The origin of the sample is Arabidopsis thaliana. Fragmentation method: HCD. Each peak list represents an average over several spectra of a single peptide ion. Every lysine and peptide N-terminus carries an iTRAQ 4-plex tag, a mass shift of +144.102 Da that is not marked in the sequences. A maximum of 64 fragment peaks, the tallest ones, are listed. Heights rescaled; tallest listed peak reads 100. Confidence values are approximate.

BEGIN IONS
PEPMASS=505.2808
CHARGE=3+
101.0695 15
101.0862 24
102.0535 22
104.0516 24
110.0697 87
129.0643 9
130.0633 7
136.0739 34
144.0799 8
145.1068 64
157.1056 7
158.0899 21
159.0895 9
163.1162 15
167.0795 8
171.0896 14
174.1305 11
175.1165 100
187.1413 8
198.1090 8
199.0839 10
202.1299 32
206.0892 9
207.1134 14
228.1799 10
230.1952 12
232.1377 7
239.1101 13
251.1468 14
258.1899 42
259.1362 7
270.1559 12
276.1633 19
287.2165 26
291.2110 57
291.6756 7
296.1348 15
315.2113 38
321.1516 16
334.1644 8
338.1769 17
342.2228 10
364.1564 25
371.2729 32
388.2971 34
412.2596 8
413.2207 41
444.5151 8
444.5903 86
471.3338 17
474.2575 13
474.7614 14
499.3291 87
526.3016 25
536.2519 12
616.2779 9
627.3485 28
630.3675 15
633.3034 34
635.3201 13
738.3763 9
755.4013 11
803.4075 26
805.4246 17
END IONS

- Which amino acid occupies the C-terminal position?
  Residue: arginine (R).

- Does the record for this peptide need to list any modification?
  No.

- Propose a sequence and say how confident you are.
  * LLQMEQTLHTR (0.99)

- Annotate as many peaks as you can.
  175.1165 y1, 499.3291 b3, 110.0697 immonium H, 145.1068 cleaved tag, 258.1899 b1, 413.2207 y3, 371.2729 b2, 627.3485 y5, 526.3016 y4, 104.0516 immonium M, 102.0535 immonium E, 158.0899 y1-NH3, 276.1633 y2, 471.3338 a3, 630.3675 b4, 101.0695 immonium Q, 207.1134 y3^2+, 251.1468 internal LH, 239.1101 internal HT, 230.1952 a1, 755.4013 y6, 738.3763 y6-NH3, 198.1090 y3-H2O^2+, 259.1362 y2-NH3, 157.1056 y1-H2O

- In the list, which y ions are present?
  y1, y2, y3, y4, y5 and y6.

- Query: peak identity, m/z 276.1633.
  The peak at m/z 276.1633 comes from y2, that is, the last 2 residues (TR), charge 1+.

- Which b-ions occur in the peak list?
  b1, b2, b3 and b4.

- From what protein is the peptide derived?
  Chaperone protein ClpC2, chloroplastic (CLPC2, Q9SXJ7), residues 620 to 630.